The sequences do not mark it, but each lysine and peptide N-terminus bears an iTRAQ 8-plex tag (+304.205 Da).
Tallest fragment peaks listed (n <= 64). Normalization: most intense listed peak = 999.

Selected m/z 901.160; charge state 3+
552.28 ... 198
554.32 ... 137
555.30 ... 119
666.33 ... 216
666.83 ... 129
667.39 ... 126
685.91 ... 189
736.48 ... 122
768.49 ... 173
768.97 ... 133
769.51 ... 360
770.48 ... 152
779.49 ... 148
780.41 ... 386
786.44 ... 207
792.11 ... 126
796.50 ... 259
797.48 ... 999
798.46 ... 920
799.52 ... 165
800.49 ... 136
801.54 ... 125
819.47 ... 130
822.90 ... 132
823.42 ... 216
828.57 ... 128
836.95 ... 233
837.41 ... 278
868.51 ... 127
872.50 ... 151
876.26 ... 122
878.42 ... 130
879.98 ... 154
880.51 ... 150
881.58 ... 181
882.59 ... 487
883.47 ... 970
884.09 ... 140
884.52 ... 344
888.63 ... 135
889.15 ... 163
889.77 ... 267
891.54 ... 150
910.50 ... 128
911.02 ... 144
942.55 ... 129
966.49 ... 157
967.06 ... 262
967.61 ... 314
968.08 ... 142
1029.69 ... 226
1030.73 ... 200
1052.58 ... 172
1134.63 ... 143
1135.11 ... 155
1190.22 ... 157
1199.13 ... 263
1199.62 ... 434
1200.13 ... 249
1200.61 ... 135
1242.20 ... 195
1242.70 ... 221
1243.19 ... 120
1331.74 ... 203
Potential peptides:
- ESGQLFHIDFGHFLGNFK (90%)
Mods: only the fixed ones; Formula: C113[13C]14H185N31[15N]2O32; Calculated mass: 2700.4274 Da; Backbone bonds with an ion: 9 of 17; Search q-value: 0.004; Measured neutral mass: 2700.458 Da; Order not fixed by the main ion series: S2-L5, H7-D9, F10-G11, G15-N16, F17-K18
Marked peaks: 666.33 [b9^2+ or y14^3+]; 685.91 [y9^2+]; 768.49 [b11^2+]; 769.51 [y4]; 770.48 [y4 13C]; 819.47 [b5]; 836.95 [b12^2+]; 868.51 [y12^2+]; 882.59 [y5]; 910.50 [b13^2+]; 966.49 [b6]; 967.06 [b14^2+]; 1029.69 [y6]; 1052.58 [b16^2+]; 1134.63 [y17^2+]; 1199.62 [b8-NH3]; 1331.74 [b9]

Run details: Species sampled: Mus musculus. Sample conditions: strain: Ht22; material: cells; extract: PI3K p85 immunoprecipitate; mixed channels: astrocyte conditioned media x3, cell-free media x3, blocking-peptide negative control. The peptides come from proteins digested with trypsin. Instrument: Orbitrap Fusion; fragmentation: CID. Low-resolution MS/MS; allow 0.5 m/z on fragment masses.